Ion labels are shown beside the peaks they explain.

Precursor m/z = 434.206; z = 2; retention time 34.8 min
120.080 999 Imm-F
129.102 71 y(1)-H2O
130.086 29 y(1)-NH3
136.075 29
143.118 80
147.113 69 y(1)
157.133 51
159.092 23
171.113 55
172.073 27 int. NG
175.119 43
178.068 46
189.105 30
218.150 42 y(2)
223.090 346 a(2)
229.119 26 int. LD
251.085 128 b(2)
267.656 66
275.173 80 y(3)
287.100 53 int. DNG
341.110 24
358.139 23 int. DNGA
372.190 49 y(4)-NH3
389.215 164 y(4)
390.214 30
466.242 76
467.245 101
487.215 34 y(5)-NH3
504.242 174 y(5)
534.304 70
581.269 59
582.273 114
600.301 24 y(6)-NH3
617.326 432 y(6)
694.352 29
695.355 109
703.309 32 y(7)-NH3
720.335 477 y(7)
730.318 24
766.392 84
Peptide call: FCLDNGAK
P(correct): 0.99
Mods: none
Formula: C37H58N10O12S
Calculated monoisotopic mass: 866.3956 Da
Intensity explained: 74%
Cleavages seen: 7 of 7
Observed mass: 866.397 Da
Residues whose order the peaks leave open: none

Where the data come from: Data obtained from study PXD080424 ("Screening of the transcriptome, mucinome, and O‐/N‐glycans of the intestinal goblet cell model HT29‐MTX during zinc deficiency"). The sample under study is from Homo sapiens. The peptides result from digestion with trypsin. Recorded with HCD fragmentation (instrument: Orbitrap Eclipse).